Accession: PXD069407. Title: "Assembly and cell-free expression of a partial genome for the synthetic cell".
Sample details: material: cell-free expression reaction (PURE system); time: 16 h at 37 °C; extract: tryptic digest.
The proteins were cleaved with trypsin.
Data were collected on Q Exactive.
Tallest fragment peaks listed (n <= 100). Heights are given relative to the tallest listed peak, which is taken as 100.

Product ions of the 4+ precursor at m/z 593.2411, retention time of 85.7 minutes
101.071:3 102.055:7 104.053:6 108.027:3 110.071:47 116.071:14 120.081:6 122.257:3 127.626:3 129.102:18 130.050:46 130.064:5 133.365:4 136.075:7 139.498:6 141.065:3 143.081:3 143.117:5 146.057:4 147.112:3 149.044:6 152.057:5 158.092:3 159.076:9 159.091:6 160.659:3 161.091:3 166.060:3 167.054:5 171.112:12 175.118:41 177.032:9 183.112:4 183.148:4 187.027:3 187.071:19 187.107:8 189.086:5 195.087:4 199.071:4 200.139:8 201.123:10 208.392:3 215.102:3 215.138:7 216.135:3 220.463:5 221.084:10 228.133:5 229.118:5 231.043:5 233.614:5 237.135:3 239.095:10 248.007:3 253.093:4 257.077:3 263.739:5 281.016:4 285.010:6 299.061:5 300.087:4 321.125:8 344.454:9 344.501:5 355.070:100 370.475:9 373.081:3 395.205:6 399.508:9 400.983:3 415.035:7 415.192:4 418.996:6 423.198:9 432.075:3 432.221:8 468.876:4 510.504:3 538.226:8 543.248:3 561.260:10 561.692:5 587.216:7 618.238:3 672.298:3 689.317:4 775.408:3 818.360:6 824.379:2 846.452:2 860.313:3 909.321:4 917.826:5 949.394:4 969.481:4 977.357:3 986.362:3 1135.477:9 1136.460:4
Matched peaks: 175.118 (y1), 432.221 (y3), 561.260 (y4), 689.317 (y5), 818.360 (y6), 949.394 (y7), 1135.477 (y8), 860.313 (y14^2), 917.826 (y15^2), 986.362 (y16^2), 171.112 (b2), 618.238 (b12^2), 158.092 (y1-17), 415.192 (y3-17), 543.248 (y4-18), 672.298 (y5-17), 909.321 (y15-17^2), 977.357 (y16-18^2), 143.117 (a2), 423.198 (internal-GEVH), 101.071 (imm(Q)), 102.055 (imm(E)), 104.053 (imm(M)), 110.071 (imm(H)), 159.091 (imm(W))
Sequences that fit:
- IGEVHDGAATMDWMEQEQER, carrying a calcium ion in place of two protons (+37.947 Da) at an undetermined site (confidence 0.90)
Protein: Elongation factor G (fusA, P0A6N0); Residues: 40-59